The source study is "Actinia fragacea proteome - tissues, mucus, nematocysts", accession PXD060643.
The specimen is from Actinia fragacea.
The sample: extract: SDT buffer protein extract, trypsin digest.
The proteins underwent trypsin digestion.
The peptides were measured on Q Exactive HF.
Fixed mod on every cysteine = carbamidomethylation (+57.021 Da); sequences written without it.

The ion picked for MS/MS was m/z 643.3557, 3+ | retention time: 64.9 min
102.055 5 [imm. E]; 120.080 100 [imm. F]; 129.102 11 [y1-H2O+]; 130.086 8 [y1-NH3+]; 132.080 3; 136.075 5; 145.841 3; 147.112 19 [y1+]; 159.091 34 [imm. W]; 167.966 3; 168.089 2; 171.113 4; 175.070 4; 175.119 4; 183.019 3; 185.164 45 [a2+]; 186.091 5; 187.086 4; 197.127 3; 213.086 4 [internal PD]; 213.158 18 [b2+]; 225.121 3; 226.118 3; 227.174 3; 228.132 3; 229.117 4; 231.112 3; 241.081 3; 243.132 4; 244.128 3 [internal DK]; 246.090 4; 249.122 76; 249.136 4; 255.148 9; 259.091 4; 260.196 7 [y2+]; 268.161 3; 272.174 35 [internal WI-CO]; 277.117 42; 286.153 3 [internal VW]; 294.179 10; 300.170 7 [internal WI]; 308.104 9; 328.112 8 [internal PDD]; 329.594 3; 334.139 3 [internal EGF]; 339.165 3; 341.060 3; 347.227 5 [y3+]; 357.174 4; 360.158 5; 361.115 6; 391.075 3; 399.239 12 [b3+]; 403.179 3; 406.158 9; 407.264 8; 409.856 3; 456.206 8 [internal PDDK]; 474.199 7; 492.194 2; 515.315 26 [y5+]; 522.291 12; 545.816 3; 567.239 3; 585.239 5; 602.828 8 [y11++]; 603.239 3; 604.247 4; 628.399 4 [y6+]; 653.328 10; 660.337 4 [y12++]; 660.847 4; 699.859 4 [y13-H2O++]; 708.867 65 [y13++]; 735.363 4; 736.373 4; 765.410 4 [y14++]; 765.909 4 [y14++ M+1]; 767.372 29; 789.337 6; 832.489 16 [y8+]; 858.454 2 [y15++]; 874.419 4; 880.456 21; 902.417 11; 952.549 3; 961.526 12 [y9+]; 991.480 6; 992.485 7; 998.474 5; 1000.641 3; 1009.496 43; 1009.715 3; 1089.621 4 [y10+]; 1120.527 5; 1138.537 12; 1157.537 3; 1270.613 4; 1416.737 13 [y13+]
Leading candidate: LVWIPDDKEGFLPASIK
Probability correct: 0.99
PTMs: none | Chemical formula: C92H142N20O25 | Precursor error: -0.1 ppm | Share of listed intensity explained: 50% | Precursor neutral mass: 1927.045 Da
Probable co-eluting peptide: FEELNMDLFK/2 at m/z 643.31, with 277.12 (b2+), 294.18 (y2+), 406.16 (b3+), 407.26 (y3+), 522.29 (y4+), 653.33 (y5+), 767.37 (y6+), 880.46 (y7+), 1009.50 (y8+), 1138.54 (y9+)